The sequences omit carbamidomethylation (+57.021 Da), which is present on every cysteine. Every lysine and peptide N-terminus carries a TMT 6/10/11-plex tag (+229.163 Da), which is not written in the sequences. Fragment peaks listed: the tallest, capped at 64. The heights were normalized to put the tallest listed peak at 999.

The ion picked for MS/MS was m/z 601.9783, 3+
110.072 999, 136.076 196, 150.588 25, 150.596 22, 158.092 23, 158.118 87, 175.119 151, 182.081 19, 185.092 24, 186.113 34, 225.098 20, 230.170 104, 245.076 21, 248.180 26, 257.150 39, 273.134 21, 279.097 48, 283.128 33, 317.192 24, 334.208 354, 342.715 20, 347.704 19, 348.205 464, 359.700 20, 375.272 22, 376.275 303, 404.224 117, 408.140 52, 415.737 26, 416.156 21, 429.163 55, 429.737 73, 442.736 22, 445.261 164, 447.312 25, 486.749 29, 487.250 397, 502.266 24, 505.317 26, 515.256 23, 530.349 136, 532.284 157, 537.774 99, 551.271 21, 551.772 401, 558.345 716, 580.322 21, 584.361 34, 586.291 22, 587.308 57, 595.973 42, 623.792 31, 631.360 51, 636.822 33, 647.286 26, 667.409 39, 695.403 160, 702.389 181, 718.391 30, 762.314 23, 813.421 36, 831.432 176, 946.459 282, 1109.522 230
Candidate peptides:
1. TNLHYDEVAQSAAR: 0.99
PTMs: only the fixed ones
Formula: C74[13C]4H123N22[15N]O26
Bonds covered: 10 of 13
Observed mass: 1802.913 Da
Interpreted peaks:
  175.119 y1
  317.192 y3
  404.224 y4
  532.284 y5
  702.389 y7
  831.432 y8
  946.459 y9
  1109.522 y10
  623.792 y11²⁺
  445.261 b2
  558.345 b3
  695.403 b4
  348.205 b4²⁺
  429.737 b5²⁺
  487.250 b6²⁺
  551.772 b7²⁺
  636.822 b9²⁺
  158.092 y1-NH3
  150.588 y3-NH3²⁺
  515.256 y5-NH3
  586.291 y6-NH3
  813.421 y8-H2O
  530.349 a3
  667.409 a4
  595.973 prec-H2O³⁺
  245.076 internal-DE
  279.097 internal-YD
  408.140 internal-YDE
  416.156 internal-HYD
  110.072 imm. H
  136.076 imm. Y
  230.170 whole tag

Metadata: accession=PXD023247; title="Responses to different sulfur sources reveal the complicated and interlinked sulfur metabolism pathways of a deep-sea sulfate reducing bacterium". Species of origin: Oceanidesulfovibrio marinus. Sample conditions: run type: fraction series; strain: CS1; material: cells. The sample was digested using trypsin. MS instrument: Q Exactive Plus | fragmentation: HCD.